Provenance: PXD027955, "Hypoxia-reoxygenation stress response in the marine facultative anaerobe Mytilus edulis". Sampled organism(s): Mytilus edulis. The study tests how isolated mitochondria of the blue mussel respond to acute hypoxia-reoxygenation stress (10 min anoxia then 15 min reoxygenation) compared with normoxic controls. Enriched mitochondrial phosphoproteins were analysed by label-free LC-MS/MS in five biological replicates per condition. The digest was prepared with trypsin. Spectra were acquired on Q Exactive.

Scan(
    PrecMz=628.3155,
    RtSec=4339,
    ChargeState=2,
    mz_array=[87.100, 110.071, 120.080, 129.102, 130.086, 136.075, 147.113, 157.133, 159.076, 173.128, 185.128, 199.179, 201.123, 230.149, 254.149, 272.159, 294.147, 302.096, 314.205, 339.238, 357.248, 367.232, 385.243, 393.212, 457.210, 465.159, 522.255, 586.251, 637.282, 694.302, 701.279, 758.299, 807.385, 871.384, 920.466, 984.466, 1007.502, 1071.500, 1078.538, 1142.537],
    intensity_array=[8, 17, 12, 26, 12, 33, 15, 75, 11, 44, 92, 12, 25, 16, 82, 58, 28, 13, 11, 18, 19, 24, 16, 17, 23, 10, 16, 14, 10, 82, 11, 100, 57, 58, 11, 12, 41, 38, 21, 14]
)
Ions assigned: 147.11 [y1] | 294.15 [y2] | 457.21 [y3] | 586.25 [y4] | 701.28 [y5] | 758.30 [y6] | 871.38 [y7] | 984.47 [y8] | 1071.50 [y9] | 1142.54 [y10] | 185.13 [b2] | 272.16 [b3] | 385.24 [b4] | 129.10 [y1-18] | 130.09 [y1-17] | 230.15 [y2-64] | 393.21 [y3-64] | 522.26 [y4-64] | 637.28 [y5-64] | 694.30 [y6-64] | 807.39 [y7-64] | 920.47 [y8-64] | 1007.50 [y9-64] | 1078.54 [y10-64] | 254.15 [b3-18] | 367.23 [b4-18] | 157.13 [a2] | 357.25 [a4] | 159.08 [AS internal] | 173.13 [SL-28 internal] | 201.12 [SL internal] | 302.10 [GDE internal] | 314.21 [SLI internal] | 465.16 [GDEY internal] | 136.08 [immonium Y]
Rank 1: IASLIGDEYM[Oxidation]K
Match confidence: 0.99
Other candidates: none
Modifications: oxidation on M10
Molecular formula: C55H90N12O19S
Precursor mass error: -0.1 ppm
Explained intensity: 94%
Backbone bonds with an ion: 10 of 10